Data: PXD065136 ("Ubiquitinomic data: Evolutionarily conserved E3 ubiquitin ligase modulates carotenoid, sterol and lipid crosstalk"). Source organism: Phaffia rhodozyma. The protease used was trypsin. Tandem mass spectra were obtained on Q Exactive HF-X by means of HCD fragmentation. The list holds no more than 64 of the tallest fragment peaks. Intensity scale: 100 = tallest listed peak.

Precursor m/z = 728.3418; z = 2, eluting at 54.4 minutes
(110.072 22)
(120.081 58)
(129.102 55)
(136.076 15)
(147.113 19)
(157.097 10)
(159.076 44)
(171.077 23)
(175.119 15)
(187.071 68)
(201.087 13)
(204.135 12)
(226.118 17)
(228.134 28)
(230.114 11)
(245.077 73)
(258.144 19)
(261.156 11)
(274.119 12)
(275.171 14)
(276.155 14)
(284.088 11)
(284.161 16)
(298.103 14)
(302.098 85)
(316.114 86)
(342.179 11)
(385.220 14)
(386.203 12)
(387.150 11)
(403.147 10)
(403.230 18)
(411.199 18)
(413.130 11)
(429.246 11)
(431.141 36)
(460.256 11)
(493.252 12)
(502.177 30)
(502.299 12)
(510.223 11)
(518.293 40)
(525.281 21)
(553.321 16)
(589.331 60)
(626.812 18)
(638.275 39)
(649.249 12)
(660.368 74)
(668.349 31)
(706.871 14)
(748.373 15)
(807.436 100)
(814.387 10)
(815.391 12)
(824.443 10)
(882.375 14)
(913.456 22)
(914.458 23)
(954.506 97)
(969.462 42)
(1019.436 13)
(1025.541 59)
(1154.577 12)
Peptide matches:
* DADEAFFAAK[GG]EK - 99%
Calculated mass: 1454.6678 Da; Explained intensity: 64%; Backbone bonds with an ion: 10 of 11; From protein: STM1-like N-terminal domain-containing protein (A0A0F7SWX1)
Identified fragments: 120.08: immonium F, 129.10: y1-H2O, 147.11: y1, 159.08: a2, 187.07: b2, 201.09: int. EA, 245.08: int. DE, 258.14: y2-H2O, 276.16: y2, 284.09: b3-H2O, 298.10: int. ADE-H2O, 302.10: b3, 316.11: int. ADE, 385.22: int. AAK[GG], 387.15: int. ADEA, 403.15: a4, 413.13: b4-H2O, 431.14: b4, 502.18: b5, 518.29: y3, 589.33: y4, 649.25: b6, 660.37: y5, 807.44: y6, 954.51: y7, 1025.54: y8, 1154.58: y9